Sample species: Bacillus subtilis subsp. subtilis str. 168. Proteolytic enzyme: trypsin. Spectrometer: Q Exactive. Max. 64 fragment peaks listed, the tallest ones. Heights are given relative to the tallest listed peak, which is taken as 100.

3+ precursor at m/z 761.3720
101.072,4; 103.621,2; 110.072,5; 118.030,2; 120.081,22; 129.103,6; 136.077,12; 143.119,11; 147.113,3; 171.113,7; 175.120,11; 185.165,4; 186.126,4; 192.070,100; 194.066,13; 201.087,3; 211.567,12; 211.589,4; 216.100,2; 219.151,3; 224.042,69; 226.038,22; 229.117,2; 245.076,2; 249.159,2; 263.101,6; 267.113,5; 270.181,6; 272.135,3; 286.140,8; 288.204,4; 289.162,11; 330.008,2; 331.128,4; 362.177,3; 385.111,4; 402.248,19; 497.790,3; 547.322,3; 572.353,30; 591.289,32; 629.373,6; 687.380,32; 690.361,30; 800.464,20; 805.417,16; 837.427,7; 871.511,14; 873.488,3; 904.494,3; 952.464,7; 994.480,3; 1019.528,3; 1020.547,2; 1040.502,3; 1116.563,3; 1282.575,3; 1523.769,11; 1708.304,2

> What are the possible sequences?
HEGPAVVFDSQDEALDGIINR
P(correct): 99%
Alternatives: none found

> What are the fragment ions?
ion	m/z
imm. Q	101.072
imm. H	110.072
imm. F	120.081
y1	175.120
b2	267.113
internal AVV	270.181
y2-17	272.135
internal LDG	286.140
y2	289.162
internal DSQ	331.128
y3	402.248
y5	572.353
b6	591.289
y6	687.380
b7	690.361
y7	800.464
b8	837.427
y8	871.511
b9	952.464
b12	1282.575